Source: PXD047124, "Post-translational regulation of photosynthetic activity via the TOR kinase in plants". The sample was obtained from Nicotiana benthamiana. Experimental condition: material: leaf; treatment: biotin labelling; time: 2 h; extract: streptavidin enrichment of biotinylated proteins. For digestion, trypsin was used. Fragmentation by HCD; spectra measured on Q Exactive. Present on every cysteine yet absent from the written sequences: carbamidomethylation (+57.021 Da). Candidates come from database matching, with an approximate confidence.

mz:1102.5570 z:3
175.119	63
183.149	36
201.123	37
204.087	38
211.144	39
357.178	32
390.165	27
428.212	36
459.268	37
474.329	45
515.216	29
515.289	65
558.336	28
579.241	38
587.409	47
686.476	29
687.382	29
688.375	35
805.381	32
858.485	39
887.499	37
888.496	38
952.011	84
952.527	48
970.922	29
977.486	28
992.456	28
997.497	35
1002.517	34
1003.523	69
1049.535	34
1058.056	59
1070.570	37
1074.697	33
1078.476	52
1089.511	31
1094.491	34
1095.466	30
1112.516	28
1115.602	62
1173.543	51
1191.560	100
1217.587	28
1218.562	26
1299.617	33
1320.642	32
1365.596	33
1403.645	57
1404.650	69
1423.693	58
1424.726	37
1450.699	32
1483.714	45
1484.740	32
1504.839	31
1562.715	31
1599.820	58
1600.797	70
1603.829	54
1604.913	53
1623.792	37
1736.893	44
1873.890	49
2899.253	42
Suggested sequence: AEEEFAKN[+0.9840]GTIPDPNSTDNAEFQLVLTIIK
Conf.: moderate
Precursor neutral mass: 3304.649 Da
What each peak is: b11 1191.560 | y17²⁺ 952.011 | b13 13C 1404.650 | y19²⁺ 1058.056 | b13 1403.645 | y14 1604.913 | b10 1078.476 | b11-H2O 1173.543 | y5 587.409 | y4 474.329 | y19-NH3²⁺ 1049.535 | y9 1074.697 | b7 805.381 | y6 686.476